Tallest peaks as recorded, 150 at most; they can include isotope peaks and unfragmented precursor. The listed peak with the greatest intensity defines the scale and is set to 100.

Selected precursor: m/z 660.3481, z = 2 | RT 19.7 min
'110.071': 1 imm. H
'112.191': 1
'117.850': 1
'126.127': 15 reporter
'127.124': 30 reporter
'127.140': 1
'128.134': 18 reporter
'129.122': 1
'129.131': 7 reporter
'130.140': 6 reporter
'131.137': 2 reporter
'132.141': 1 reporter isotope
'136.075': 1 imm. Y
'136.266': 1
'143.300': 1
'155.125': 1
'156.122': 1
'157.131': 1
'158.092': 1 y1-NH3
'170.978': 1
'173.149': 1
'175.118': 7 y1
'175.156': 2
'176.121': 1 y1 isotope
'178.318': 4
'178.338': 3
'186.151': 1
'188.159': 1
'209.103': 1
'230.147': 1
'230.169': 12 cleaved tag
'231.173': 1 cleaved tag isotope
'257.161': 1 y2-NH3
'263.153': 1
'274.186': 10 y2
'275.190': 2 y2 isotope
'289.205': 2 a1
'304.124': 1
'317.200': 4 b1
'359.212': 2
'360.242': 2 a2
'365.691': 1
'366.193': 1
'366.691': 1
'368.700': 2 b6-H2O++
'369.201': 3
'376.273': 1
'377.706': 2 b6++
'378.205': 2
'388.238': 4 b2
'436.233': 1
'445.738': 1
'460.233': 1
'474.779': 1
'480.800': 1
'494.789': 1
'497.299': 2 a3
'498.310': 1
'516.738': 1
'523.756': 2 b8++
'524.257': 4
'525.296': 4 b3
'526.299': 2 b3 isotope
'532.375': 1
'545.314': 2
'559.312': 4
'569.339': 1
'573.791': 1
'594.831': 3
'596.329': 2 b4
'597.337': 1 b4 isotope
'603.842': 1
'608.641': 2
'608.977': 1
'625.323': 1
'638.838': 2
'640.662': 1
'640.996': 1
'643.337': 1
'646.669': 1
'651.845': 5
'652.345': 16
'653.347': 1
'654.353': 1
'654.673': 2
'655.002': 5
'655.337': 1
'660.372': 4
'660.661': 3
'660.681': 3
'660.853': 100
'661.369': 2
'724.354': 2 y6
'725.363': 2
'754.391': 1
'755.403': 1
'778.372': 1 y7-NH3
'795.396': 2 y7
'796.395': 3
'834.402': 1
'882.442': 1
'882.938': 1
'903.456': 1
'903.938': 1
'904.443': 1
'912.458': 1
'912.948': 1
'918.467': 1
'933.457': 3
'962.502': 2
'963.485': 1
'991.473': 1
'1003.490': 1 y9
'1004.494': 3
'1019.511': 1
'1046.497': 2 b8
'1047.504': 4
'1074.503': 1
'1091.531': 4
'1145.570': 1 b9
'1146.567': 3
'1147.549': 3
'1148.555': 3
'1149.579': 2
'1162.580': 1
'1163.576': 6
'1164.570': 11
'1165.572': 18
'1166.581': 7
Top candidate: (+229.16)-SAHAGTYEVR
Estimated probability: 99%
Mods: a TMT 6/10/11-plex tag on the N-terminus; Calculated monoisotopic mass: 1318.6833 Da; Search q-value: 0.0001; From protein: Translocon-associated protein subunit delta (SSR4, P51571); Protein positions: 96-105; Order not shown by the fragments: G5-T6, Y7-E8

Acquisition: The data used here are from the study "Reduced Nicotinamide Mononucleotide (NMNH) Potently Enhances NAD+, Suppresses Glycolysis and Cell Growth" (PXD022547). The sample derives from Homo sapiens. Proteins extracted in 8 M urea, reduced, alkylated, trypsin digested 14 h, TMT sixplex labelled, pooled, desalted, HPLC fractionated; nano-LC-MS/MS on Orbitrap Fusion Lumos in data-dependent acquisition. Experimental condition: material: cultured cells. The sample was digested using trypsin. Acquired on Orbitrap Fusion Lumos with HCD.